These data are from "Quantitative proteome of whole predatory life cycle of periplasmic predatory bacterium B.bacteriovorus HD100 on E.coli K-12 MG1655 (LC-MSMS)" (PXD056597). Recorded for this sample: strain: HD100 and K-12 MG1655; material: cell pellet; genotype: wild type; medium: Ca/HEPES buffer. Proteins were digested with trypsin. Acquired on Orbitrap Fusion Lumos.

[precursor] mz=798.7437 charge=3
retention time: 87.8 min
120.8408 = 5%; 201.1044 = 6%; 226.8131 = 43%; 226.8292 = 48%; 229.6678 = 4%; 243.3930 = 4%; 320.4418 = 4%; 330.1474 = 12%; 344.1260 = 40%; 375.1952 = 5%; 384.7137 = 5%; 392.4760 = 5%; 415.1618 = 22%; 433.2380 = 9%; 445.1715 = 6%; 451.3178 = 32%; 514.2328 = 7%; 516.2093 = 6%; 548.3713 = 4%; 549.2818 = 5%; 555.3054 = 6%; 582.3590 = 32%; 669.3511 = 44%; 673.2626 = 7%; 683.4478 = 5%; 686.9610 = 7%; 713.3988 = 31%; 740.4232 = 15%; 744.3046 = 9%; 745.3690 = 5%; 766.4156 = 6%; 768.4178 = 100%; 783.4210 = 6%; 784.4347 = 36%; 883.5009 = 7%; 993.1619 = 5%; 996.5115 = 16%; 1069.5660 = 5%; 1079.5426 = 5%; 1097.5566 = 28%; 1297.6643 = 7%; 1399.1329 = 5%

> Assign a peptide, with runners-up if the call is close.
[TMTpro]-SYNVPMTPMDAVAMMK[TMTpro] [almost certain, 99%]

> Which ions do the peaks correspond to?
330.1474 [internal PMT] | 344.1260 [internal PMD] | 415.1618 [internal PMDA] | 445.1715 [internal TPMD] | 451.3178 [y(1)] | 514.2328 [internal PMDAV] | 555.3054 [b(2)] | 582.3590 [y(2)] | 669.3511 [b(3)] | 673.2626 [internal PMTPMD] | 713.3988 [y(3)] | 740.4232 [a(4)] | 768.4178 [b(4)] | 784.4347 [y(4)] | 883.5009 [y(5)] | 996.5115 [b(6)] | 1069.5660 [y(7)] | 1079.5426 [b(7)-H2O] | 1097.5566 [b(7)] | 1297.6643 [y(9)]

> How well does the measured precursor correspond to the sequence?
Computed m/z 798.7444, giving -0.8 ppm error.

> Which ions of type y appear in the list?
y1, y2, y3, y4, y5, y7 and y9.

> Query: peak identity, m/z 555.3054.
What appears at m/z 555.3054 is b(2), namely the first 2 residues (SY), charge 1+.